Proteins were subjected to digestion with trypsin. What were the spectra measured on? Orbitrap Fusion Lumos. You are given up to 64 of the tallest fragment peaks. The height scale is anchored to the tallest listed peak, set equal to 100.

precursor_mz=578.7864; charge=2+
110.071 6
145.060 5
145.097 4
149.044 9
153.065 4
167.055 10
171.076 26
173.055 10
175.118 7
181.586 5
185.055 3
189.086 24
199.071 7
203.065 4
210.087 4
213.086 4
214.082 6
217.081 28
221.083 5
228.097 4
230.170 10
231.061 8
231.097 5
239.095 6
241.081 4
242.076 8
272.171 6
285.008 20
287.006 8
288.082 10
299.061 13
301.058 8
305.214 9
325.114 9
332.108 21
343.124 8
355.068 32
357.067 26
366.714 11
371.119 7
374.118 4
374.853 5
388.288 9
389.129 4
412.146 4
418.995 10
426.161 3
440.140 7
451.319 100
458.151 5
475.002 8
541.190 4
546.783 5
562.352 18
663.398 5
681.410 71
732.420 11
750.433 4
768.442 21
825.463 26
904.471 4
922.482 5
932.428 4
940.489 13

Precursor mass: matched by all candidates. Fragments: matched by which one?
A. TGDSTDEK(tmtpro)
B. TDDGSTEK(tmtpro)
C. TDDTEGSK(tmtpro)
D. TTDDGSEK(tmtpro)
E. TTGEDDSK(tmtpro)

Result: B, TDDGSTEK(tmtpro).

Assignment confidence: secure
Peak annotations:
- 451.319: y1+
- 681.410: y3+
- 768.442: y4+
- 825.463: y5+
- 940.489: y6+
- 217.081: b2+
- 332.108: b3+
- 389.129: b4+
- 562.352: y2-H2O+
- 663.398: y3-H2O+
- 750.433: y4-H2O+
- 922.482: y6-H2O+
- 199.071: b2-H2O+
- 371.119: b4-H2O+
- 458.151: b5-H2O+
- 189.086: a2+
- 145.060: int. GS
- 173.055: int. DG
- 203.065: int. DD-CO
- 213.086: int. TE-H2O
- 231.061: int. DD
- 231.097: int. TE
- 288.082: int. DDG
- 305.214: whole tag